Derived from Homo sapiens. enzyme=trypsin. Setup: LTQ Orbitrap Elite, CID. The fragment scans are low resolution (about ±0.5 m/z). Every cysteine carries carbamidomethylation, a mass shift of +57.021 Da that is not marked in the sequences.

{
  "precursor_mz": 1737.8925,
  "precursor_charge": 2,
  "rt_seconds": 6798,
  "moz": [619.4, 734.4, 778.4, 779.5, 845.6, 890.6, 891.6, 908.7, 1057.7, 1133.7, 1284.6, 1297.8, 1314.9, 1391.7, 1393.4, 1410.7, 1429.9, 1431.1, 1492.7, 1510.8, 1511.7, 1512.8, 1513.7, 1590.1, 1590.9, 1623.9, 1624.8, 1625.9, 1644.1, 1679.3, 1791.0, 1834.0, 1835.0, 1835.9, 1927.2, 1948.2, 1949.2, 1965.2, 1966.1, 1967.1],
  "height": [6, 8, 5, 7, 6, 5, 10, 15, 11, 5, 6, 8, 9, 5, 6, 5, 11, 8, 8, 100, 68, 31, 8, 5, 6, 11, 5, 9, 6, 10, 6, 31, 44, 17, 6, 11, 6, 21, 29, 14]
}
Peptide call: LIAGPAANSLPPIVDPDPLIPCDLMDGRDAFLT (0.90)
Monoisotopic mass: 3473.7575 Da
Share of listed intensity explained: 60%
Organism: Homo sapiens
Neutral mass: 3473.770 Da
Specificity: one end was not made by the enzyme
Order not fixed by the main ion series: L1-L10, P11-V14, P16-D17, P18-L19, P21-D26, G27-T33
Annotated peaks:
778.4  b(9)-NH3
779.5  y(7)
890.6  b(10)-H2O
891.6  b(10)-NH3
908.7  b(10)
1297.8  b(14)-NH3
1314.9  b(14)
1429.9  b(15)
1492.7  y(13)-H2O
1510.8  y(13)
1511.7  y(13)+i
1623.9  y(14)
1834.0  y(16)
1948.2  b(20)-NH3
1949.2  b(20)-NH3+i
1965.2  b(20)
1966.1  b(20)+i